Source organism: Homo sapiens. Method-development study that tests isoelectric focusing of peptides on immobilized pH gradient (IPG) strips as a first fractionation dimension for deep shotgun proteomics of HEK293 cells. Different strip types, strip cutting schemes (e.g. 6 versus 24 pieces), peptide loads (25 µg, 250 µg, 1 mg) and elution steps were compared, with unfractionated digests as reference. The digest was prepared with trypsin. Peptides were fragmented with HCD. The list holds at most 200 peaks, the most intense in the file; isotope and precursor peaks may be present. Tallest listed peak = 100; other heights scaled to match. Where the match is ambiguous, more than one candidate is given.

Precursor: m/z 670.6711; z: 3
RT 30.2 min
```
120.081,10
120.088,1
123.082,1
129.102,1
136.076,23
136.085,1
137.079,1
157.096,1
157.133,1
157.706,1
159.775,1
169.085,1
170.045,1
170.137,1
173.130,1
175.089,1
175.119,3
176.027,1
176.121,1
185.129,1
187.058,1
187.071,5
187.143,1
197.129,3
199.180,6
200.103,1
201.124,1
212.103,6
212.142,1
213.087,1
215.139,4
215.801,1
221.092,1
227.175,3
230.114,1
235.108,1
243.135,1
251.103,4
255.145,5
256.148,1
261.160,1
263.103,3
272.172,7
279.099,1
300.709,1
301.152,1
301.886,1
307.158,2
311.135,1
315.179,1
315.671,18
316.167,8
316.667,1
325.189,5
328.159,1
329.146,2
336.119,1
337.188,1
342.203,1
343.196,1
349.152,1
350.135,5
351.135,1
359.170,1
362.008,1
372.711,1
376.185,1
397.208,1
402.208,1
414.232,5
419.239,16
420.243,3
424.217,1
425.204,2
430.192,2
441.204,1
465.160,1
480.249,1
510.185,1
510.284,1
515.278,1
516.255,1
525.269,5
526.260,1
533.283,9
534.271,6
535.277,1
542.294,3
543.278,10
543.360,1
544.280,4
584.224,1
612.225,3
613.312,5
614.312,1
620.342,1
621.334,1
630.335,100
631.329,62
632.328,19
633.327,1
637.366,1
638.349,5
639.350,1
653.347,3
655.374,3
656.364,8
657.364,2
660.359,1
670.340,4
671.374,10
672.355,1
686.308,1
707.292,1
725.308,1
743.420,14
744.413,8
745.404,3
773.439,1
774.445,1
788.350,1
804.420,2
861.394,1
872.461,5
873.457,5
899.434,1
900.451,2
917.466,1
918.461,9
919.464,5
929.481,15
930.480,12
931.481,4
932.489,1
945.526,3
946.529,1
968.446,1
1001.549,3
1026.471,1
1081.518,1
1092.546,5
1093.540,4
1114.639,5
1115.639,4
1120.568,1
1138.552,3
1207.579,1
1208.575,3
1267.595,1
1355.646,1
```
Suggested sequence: LTQAQ(deam)IFDYGEIPNFPR
Certainty: 99%
Formula: C93H136N22O28
Calculated monoisotopic mass: 2008.9894 Da
Share of listed intensity explained: 63%
Observed mass: 2008.991 Da
Fragment ions:
- imm F, 120.081
- imm Y, 136.076
- imm Y iso1, 137.079
- y1, 175.119
- y1 iso1, 176.121
- internal GE, 187.071
- a2, 187.143
- b2-H2O, 197.129
- internal QA, 200.103
- internal PN, 212.103
- b2, 215.139
- internal YG, 221.092
- internal TQ, 230.114
- internal FD-CO, 235.108
- internal Q(deam)I, 243.135
- internal DY-CO, 251.103
- y2-NH3, 255.145
- y2-NH3 iso1, 256.148
- internal IF, 261.160
- internal FD, 263.103
- y2, 272.172
- internal DY, 279.099
- internal TQA, 301.152
- y5-NH3^2, 307.158
- y5^2, 315.671
- b3-H2O, 325.189
- internal QAQ(deam), 329.146
- internal DYG, 336.119
- b3, 343.196
- internal YGE, 350.135
- internal YGE iso1, 351.135
- internal PNF, 359.170
- internal IFD, 376.185
- b4-NH3, 397.208
- y3-NH3, 402.208
- b4, 414.232
- y3, 419.239
- y3 iso1, 420.243
- internal TQAQ(deam), 430.192
- internal DYGE, 465.160
- y4-NH3, 516.255
- b5-H2O, 525.269
- y4, 533.283
- b5, 543.278
- b5 iso1, 544.280
- y5-NH3, 613.312
- y5-NH3 iso1, 614.312
- y5, 630.335
- b6-H2O, 638.349
- b6-H2O iso1, 639.350
- b6, 656.364
- b6 iso1, 657.364
- y6, 743.420
- y7, 872.461
- b8-H2O, 900.451
- b8, 918.461
- b8 iso1, 919.464
- y8, 929.481
- y8 iso1, 930.480
- y8 iso2, 931.481
- y8 iso3, 932.489
- b9, 1081.518
- y9, 1092.546
- y9 iso1, 1093.540
- b10, 1138.552
- y10, 1207.579
- b11, 1267.595